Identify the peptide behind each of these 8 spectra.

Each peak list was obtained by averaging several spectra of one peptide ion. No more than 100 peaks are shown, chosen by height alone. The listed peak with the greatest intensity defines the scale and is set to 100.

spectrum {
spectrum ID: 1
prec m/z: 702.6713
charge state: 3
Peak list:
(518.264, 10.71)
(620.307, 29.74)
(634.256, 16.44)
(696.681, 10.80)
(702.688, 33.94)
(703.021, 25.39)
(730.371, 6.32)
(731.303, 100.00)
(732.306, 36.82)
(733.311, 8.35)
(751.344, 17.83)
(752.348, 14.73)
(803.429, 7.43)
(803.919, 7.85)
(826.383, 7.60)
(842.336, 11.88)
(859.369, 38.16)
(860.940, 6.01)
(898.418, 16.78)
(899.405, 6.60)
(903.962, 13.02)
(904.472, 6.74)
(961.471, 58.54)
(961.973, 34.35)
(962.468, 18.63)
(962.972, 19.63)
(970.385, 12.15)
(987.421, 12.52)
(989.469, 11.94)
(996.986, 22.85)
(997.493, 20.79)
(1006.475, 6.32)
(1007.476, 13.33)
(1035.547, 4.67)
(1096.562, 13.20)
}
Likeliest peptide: LC[+57.0215]LTLEEFLQQPPC[+57.0215]DSR
Posterior probability: 90%
Calculated mass: 2104.9922 Da
What each peak is: 518.26 int(EFLQ) | 634.26 y5 | 696.68 precursor-H2O^3 | 730.37 b6 | 731.30 y6 | 732.31 y6 M+1 | 733.31 y6 M+2 | 842.34 y7-NH3 | 859.37 y7 | 970.39 y8-NH3 | 987.42 y8 | 1006.48 b8

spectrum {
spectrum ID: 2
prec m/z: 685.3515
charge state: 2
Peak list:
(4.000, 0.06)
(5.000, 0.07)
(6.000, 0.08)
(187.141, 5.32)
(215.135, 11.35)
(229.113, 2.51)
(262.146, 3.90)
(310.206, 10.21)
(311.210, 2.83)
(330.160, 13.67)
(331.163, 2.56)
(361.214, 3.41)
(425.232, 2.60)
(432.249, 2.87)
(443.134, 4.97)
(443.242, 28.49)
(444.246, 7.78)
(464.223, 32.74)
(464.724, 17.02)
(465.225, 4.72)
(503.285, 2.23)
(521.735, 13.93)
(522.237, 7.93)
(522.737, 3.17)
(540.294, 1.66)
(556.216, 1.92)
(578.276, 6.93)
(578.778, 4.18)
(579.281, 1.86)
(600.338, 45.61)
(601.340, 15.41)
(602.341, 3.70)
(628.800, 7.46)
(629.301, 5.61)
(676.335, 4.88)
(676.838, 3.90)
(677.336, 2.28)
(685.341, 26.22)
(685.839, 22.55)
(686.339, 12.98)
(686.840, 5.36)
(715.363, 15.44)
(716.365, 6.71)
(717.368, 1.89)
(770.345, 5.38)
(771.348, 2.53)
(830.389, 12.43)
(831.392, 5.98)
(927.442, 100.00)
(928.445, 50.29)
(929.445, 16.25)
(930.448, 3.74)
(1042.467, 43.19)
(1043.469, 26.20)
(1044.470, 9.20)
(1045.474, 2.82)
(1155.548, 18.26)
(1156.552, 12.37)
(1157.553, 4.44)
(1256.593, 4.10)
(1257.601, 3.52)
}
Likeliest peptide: ITIDPDDPAAVSR
Posterior probability: 99%
Calculated mass: 1368.6885 Da
What each peak is: 187.14 a2 | 215.14 b2 | 229.11 int(ID) | 262.15 y2 | 310.21 b3-H2O | 311.21 b3-H2O M+1 | 330.16 int(TID) | 331.16 int(TID) M+1 | 361.21 y3 | 425.23 b4-H2O | 432.25 y4 | 443.13 int(DPDD) | 443.24 b4 | 444.25 b4 M+1 | 464.22 y9^2 | 464.72 y9^2 M+1 | 465.23 y9^2 M+2 | 503.29 y5 | 521.74 y10^2 | 522.24 y10^2 M+1 | 522.74 y10^2 M+2 | 540.29 b5 | 578.28 y11^2 | 578.78 y11^2 M+1 | 579.28 y11^2 M+2 | 600.34 y6 | 601.34 y6 M+1 | 602.34 y6 M+2 | 628.80 y12^2 | 629.30 y12^2 M+1 | 676.34 precursor-H2O^2 | 676.84 precursor-H2O^2 M+1 | 677.34 precursor-H2O^2 M+2 | 685.34 precursor^2 | 685.84 precursor^2 M+1 | 686.34 precursor^2 M+2 | 686.84 precursor^2 M+3 | 715.36 y7 | 716.37 y7 M+1 | 717.37 y7 M+2 | 770.35 b7 | 771.35 b7 M+1 | 830.39 y8 | 831.39 y8 M+1 | 927.44 y9 | 928.45 y9 M+1 | 929.45 y9 M+2 | 930.45 y9 M+3 | 1042.47 y10 | 1043.47 y10 M+1 | 1044.47 y10 M+2 | 1045.47 y10 M+3 | 1155.55 y11 | 1156.55 y11 M+1 | 1157.55 y11 M+2 | 1256.59 y12 | 1257.60 y12 M+1

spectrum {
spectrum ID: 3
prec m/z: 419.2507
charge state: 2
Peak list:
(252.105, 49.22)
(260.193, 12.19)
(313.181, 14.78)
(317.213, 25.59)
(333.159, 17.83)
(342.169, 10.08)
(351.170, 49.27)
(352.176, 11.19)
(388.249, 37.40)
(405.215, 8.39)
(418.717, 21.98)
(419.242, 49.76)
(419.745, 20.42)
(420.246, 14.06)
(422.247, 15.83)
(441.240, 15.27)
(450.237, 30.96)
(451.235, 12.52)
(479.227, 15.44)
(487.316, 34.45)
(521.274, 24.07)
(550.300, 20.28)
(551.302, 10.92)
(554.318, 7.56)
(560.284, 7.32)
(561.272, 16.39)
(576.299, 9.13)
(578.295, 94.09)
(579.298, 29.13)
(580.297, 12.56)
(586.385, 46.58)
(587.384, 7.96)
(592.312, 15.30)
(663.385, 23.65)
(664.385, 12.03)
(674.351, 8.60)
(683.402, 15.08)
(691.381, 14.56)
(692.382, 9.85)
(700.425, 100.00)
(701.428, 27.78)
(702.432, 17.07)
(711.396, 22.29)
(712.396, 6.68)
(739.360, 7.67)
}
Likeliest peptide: HNVVAGLK
Posterior probability: 99%
Calculated mass: 836.4868 Da
What each peak is: 252.11 b2 | 260.19 y2 | 313.18 int(NVV) | 317.21 y3 | 333.16 b3-H2O | 351.17 b3 | 352.18 b3 M+1 | 388.25 y4 | 419.24 precursor^2 | 419.75 precursor^2 M+1 | 420.25 precursor^2 M+2 | 422.25 a4 | 450.24 b4 | 451.24 b4 M+1 | 487.32 y5 | 521.27 b5 | 550.30 a6 | 551.30 a6 M+1 | 560.28 b6-H2O | 561.27 b6-NH3 | 578.30 b6 | 579.30 b6 M+1 | 580.30 b6 M+2 | 586.39 y6 | 587.38 y6 M+1 | 663.39 a7 | 664.39 a7 M+1 | 674.35 b7-NH3 | 683.40 y7-NH3 | 691.38 b7 | 692.38 b7 M+1 | 700.43 y7 | 701.43 y7 M+1 | 702.43 y7 M+2

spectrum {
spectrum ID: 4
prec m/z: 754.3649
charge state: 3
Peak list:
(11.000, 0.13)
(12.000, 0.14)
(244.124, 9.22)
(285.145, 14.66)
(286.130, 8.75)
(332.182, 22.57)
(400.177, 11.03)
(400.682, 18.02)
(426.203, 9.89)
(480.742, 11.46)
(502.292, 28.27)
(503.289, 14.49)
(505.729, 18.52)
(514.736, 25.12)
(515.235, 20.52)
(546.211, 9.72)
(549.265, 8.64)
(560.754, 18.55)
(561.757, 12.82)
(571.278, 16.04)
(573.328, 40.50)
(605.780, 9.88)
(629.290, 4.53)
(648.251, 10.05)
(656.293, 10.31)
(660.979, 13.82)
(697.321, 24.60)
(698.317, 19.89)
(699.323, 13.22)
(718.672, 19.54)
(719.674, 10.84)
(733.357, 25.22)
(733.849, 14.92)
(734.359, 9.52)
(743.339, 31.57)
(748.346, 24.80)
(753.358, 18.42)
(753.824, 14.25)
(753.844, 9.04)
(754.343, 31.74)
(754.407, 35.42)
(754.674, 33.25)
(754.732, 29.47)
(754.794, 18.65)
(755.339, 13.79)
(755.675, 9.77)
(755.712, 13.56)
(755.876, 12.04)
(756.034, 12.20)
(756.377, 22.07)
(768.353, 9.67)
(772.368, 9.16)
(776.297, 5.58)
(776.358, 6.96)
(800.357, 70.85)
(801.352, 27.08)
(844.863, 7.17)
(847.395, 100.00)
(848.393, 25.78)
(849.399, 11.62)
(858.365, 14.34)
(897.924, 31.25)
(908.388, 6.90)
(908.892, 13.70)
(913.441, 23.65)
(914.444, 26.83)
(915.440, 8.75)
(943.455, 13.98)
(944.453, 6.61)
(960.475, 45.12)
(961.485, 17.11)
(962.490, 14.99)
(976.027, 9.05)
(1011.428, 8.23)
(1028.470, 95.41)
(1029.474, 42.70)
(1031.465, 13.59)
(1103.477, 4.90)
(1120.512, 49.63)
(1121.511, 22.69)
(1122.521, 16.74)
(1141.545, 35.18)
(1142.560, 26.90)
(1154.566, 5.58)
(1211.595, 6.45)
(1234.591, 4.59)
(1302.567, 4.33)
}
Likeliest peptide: HVQTYNGLDIC[+57.0215]INC[+57.0215]AGIANK
Posterior probability: 99%
Calculated mass: 2260.0729 Da
What each peak is: 244.12 y2-NH3 | 332.18 y3 | 400.18 int(NGLD) | 400.68 b7^2 | 480.74 y9^2 | 502.29 y5 | 503.29 y5 M+1 | 505.73 b9-H2O^2 | 514.74 b9^2 | 515.24 b9^2 M+1 | 560.75 y10^2 | 571.28 b10^2 | 573.33 y6 | 629.29 b5 | 733.36 y7 | 734.36 y7 M+1 | 743.34 b6 | 748.35 precursor-H2O^3 | 754.34 precursor^3 | 754.67 precursor^3 M+1 | 772.37 a7 | 800.36 b7 | 801.35 b7 M+1 | 844.86 b14^2 | 847.40 y8 | 848.39 y8 M+1 | 849.40 y8 M+2 | 908.89 b16^2 | 913.44 b8 | 914.44 b8 M+1 | 915.44 b8 M+2 | 943.46 y9-NH3 | 944.45 y9-NH3 M+1 | 960.48 y9 | 961.49 y9 M+1 | 962.49 y9 M+2 | 1011.43 b9-NH3 | 1028.47 b9 | 1029.47 b9 M+1 | 1103.48 y10-NH3 | 1120.51 y10 | 1121.51 y10 M+1 | 1122.52 y10 M+2 | 1141.55 b10 | 1142.56 b10 M+1

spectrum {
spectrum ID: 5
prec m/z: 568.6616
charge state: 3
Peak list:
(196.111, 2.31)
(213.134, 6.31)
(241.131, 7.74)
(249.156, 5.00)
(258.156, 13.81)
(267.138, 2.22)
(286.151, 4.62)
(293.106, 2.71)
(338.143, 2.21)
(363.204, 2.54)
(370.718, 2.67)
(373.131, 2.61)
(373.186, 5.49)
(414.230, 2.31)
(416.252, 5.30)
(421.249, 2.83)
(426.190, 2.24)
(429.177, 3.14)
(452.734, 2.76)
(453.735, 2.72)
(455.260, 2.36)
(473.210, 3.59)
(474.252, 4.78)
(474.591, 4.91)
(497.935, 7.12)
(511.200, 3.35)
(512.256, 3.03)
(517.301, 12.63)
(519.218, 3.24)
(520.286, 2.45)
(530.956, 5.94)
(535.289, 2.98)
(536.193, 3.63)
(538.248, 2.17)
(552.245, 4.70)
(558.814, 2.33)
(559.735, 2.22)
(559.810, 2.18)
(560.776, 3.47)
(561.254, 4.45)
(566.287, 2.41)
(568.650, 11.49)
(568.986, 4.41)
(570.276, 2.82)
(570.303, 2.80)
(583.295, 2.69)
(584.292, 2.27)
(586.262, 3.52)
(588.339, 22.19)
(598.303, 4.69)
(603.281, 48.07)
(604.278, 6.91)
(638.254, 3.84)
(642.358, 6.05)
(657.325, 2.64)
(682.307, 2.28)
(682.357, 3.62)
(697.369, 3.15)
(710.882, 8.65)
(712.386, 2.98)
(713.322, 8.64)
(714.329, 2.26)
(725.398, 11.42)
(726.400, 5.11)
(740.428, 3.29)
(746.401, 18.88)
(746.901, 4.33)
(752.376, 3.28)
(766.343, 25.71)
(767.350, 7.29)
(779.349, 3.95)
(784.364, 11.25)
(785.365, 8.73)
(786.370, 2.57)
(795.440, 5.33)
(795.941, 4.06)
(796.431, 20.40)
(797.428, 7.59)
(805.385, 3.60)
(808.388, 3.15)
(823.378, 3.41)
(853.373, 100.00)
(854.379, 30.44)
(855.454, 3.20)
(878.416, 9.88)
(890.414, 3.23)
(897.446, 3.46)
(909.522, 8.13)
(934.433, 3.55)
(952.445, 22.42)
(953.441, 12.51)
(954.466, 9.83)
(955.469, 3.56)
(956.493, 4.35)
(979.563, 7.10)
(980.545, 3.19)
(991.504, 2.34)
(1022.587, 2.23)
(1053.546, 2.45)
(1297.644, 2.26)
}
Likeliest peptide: IVAHNFLLAHATAVAR
Posterior probability: 99%
Calculated mass: 1702.9631 Da
What each peak is: 363.20 y7^2 | 416.25 y4 | 421.25 b4 | 455.26 y9^2 | 474.25 y13^3 | 474.59 y13^3 M+1 | 497.94 y14^3 | 512.26 int(HNFL) | 517.30 y5 | 530.96 y15^3 | 535.29 b5 | 558.81 b10^2 | 568.65 precursor^3 | 568.99 precursor^3 M+1 | 588.34 y6 | 642.36 y12^2 | 682.36 b6 | 710.88 y13^2 | 725.40 y7 | 726.40 y7 M+1 | 746.40 y14^2 | 746.90 y14^2 M+1 | 795.44 b7 | 796.43 y8 | 797.43 y8 M+1 | 909.52 y9 | 979.56 b9 | 1022.59 y10

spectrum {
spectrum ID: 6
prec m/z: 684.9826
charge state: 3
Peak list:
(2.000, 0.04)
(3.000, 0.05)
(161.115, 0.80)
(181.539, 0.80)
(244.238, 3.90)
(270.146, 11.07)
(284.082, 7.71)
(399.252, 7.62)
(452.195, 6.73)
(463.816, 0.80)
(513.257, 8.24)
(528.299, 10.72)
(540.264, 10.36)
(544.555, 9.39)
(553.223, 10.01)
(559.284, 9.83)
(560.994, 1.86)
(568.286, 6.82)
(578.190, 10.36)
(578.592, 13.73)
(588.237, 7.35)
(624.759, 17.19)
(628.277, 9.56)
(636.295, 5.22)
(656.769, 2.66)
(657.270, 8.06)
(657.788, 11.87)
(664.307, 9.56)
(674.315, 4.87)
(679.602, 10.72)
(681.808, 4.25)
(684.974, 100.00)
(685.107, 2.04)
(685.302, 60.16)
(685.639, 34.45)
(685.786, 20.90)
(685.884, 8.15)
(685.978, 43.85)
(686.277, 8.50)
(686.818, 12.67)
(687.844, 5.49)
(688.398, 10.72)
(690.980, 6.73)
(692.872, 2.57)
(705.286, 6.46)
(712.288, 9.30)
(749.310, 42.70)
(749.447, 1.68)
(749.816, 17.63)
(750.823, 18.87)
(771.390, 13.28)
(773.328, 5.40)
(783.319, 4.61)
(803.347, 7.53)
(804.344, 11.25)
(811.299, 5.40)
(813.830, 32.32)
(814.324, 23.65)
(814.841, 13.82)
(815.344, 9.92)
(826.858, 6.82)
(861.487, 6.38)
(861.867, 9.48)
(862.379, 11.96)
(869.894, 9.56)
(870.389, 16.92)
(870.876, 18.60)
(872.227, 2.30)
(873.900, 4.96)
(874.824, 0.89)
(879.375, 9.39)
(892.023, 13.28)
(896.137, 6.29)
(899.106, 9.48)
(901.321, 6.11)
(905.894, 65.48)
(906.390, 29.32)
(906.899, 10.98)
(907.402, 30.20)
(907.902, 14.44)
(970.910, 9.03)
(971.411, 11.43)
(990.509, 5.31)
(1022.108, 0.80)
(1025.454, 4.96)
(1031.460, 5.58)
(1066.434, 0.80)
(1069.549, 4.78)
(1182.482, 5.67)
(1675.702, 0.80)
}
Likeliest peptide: LEAIEGAGHM[+15.9949]PQEDWPEK
Posterior probability: 99%
Calculated mass: 2051.9259 Da
What each peak is: 513.26 b10^2 | 559.28 y4 | 588.24 y9^2 | 656.77 y10^2 | 657.27 y5-NH3 | 674.32 y5 | 681.81 b13-NH3^2 | 684.97 precursor^3 | 685.30 precursor^3 M+1 | 685.64 precursor^3 M+2 | 685.98 precursor^3 M+3 | 712.29 y12-NH3^2 | 749.31 y13^2 | 749.82 y13^2 M+1 | 803.35 y6 | 813.83 y14^2 | 814.32 y14^2 M+1 | 861.87 y15-NH3^2 | 862.38 y15-NH3^2 M+1 | 870.39 y15^2 | 870.88 y15^2 M+1 | 873.90 y16-CH4SO^2 | 905.89 y16^2 | 906.39 y16^2 M+1 | 906.90 y16^2 M+2 | 1025.45 b10

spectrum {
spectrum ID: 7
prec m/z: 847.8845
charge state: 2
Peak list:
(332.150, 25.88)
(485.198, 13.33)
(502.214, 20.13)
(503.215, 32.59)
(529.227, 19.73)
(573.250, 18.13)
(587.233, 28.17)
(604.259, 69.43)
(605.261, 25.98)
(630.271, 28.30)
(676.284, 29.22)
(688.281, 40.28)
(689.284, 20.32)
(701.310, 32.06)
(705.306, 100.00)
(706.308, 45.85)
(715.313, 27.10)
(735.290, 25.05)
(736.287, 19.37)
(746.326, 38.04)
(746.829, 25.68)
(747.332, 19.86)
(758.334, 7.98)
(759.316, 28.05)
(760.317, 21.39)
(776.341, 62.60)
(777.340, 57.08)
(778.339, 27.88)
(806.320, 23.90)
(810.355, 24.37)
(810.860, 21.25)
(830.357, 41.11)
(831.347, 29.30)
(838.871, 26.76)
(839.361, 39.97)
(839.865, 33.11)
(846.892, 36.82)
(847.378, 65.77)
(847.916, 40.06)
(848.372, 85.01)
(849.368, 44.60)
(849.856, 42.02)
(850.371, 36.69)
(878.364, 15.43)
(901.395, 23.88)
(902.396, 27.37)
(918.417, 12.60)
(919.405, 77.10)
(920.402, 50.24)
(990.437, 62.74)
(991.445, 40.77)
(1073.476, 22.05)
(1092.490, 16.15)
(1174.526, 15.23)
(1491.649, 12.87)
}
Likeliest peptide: IFGDQDTAAATTGNQQG
Posterior probability: 99%
Calculated mass: 1693.7544 Da
What each peak is: 332.15 y3 | 503.22 y5 | 587.23 y6-NH3 | 604.26 y6 | 605.26 y6 M+1 | 676.28 b6 | 688.28 y7-NH3 | 689.28 y7-NH3 M+1 | 705.31 y7 | 706.31 y7 M+1 | 758.33 y8-H2O | 759.32 b7-H2O | 760.32 b7-H2O M+1 | 776.34 y8 | 777.34 y8 M+1 | 778.34 y8 M+2 | 830.36 b8-H2O | 831.35 b8-NH3 | 838.87 precursor-H2O^2 | 839.36 precursor-NH3^2 | 839.87 precursor-NH3^2 M+1 | 901.40 b9-H2O | 902.40 b9-H2O M+1 | 918.42 y10 | 919.41 b9 | 920.40 b9 M+1 | 990.44 b10 | 991.45 b10 M+1 | 1073.48 b11-H2O | 1174.53 b12-H2O | 1491.65 b15

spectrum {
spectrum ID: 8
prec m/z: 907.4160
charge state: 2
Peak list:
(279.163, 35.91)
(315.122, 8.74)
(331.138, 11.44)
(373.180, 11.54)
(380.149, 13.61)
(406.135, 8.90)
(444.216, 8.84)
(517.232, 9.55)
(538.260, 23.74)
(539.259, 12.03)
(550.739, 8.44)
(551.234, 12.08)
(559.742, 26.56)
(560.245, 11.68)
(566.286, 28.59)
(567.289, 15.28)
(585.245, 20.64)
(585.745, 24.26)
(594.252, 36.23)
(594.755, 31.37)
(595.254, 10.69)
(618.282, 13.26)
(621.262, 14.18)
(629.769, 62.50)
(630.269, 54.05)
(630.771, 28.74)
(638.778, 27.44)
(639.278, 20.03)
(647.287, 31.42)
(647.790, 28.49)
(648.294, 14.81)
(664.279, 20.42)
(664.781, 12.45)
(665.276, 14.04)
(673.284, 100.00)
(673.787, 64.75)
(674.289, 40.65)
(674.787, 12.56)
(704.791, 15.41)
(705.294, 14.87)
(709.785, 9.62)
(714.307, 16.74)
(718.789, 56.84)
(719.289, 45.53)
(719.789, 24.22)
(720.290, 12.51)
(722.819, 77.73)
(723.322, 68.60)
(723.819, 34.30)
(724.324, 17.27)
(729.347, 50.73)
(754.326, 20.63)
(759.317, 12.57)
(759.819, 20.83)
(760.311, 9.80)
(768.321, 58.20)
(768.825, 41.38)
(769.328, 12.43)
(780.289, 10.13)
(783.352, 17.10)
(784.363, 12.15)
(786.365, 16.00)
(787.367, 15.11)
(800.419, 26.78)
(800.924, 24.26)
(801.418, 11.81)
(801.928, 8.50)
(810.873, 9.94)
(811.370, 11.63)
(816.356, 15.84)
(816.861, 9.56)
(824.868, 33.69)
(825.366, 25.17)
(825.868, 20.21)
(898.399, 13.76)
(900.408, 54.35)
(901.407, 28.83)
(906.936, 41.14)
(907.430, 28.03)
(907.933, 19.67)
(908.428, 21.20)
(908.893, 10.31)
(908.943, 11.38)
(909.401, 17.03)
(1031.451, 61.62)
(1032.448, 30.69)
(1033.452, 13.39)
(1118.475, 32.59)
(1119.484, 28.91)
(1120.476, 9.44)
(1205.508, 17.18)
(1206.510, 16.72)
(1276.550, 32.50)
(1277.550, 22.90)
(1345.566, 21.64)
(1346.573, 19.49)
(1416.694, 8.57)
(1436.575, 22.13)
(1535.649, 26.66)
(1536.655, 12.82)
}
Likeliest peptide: HVLSEYGNMSSAC[+57.0215]VLF
Posterior probability: 99%
Calculated mass: 1812.8175 Da
What each peak is: 279.16 y2 | 331.14 int(AC[+57.0215]V) | 373.18 int(C[+57.0215]VL) | 406.14 int(SSAC[+57.0215]) | 444.22 int(AC[+57.0215]VL) | 538.26 y4 | 539.26 y4 M+1 | 550.74 b10-H2O^2 | 551.23 b10-NH3^2 | 559.74 b10^2 | 560.25 b10^2 M+1 | 566.29 b5 | 567.29 b5 M+1 | 594.25 b11-H2O^2 | 594.76 b11-H2O^2 M+1 | 595.25 b11-H2O^2 M+2 | 629.77 b12-H2O^2 | 630.27 b12-H2O^2 M+1 | 630.77 b12-H2O^2 M+2 | 638.78 b12^2 | 639.28 b12^2 M+1 | 709.79 b13-H2O^2 | 718.79 b13^2 | 719.29 b13^2 M+1 | 719.79 b13^2 M+2 | 720.29 b13^2 M+3 | 729.35 b6 | 759.32 b14-H2O^2 | 759.82 b14-NH3^2 | 760.31 b14-NH3^2 M+1 | 768.32 b14^2 | 768.83 b14^2 M+1 | 769.33 b14^2 M+2 | 783.35 y7 | 784.36 y7 M+1 | 786.37 b7 | 787.37 b7 M+1 | 816.36 b15-NH3^2 | 816.86 b15-NH3^2 M+1 | 824.87 b15^2 | 825.37 b15^2 M+1 | 825.87 b15^2 M+2 | 898.40 precursor-H2O^2 | 900.41 b8 | 901.41 b8 M+1 | 1031.45 b9 | 1032.45 b9 M+1 | 1033.45 b9 M+2 | 1118.48 b10 | 1119.48 b10 M+1 | 1120.48 b10 M+2 | 1205.51 b11 | 1206.51 b11 M+1 | 1276.55 b12 | 1277.55 b12 M+1 | 1436.58 b13 | 1535.65 b14 | 1536.66 b14 M+1

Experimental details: The sample derives from Zea mays. The technique used to fragment the peptides was CID.